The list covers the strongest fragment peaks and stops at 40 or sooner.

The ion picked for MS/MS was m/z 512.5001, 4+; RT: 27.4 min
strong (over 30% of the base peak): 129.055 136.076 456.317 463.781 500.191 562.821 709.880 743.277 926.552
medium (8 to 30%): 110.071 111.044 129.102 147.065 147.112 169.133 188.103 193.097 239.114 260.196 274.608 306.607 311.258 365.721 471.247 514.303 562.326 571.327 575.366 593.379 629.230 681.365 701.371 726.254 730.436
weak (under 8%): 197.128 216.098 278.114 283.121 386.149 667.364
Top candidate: THM(+15.99)NEGGYNTPVHHPVIK
Assignment confidence: 99%
Close rivals: none
Chemical formula: C89H135N27O27S
Monoisotopic mass: 2045.9741 Da
Precursor error: -1.4 ppm
Source protein: Homeobox protein Mohawk (MKX, Q8IYA7)
Neutral mass: 2045.971 Da
Residues whose order the peaks leave open: T1-H2, P11-V12, P15-V16
Annotation: 147.11 [y1], 260.20 [y2], 456.32 [y4], 593.38 [y5], 730.44 [y6], 365.72 [y6^2], 926.55 [y8], 463.78 [y8^2], 514.30 [y9^2], 571.33 [y10^2], 681.37 [y12^2], 709.88 [y13^2], 239.11 [b2], 386.15 [b3], 500.19 [b4], 629.23 [b5], 743.28 [b7], 129.10 [y1-H2O], 562.33 [y10-H2O^2], 701.37 [y13-NH3^2], 306.61 [b5-NH3^2], 726.25 [b7-NH3], 169.13 [internal PV-CO], 188.10 [internal NT-CO], 197.13 [internal PV], 216.10 [internal NT], 278.11 [internal YN], 471.25 [internal PVHH], 667.36 [internal PVHHPV], 110.07 [imm H], 136.08 [imm Y]

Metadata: This sample is of Homo sapiens origin. Digestion enzyme: trypsin. Ions fragmented via HCD.